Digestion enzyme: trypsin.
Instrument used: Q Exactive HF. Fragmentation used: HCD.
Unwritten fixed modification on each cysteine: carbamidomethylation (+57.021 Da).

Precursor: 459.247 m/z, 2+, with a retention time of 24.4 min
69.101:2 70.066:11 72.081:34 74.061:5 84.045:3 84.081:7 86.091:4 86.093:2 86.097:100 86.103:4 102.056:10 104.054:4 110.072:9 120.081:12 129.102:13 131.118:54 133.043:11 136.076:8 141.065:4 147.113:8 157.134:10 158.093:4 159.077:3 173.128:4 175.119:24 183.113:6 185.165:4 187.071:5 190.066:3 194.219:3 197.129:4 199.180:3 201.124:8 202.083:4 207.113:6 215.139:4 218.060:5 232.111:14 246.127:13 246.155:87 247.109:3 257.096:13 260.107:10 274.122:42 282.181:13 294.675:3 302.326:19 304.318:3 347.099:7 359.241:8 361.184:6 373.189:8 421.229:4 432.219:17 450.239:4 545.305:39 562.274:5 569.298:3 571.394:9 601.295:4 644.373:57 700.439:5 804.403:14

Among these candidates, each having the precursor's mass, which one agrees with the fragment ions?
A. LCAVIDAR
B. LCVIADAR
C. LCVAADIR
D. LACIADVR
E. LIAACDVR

Final answer: B, LCVIADAR. Matched b and y ions by option: 6 for A, 9 for B, 6 for C, 2 for D and 2 for E.

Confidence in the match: confident, 99%
Labelled peaks:
86.097: Imm-L/I
246.155: y2
644.373: y6
274.122: b2
545.305: y5
72.081: Imm-V
175.119: y1
432.219: y4
232.111: int CV-28
804.403: y7
246.127: a2
133.043: Imm-C(cam)
260.107: int CV
373.189: b3
361.184: y3
187.071: int AD
450.239: p-18^2
158.093: y1-17
159.077: int AD-28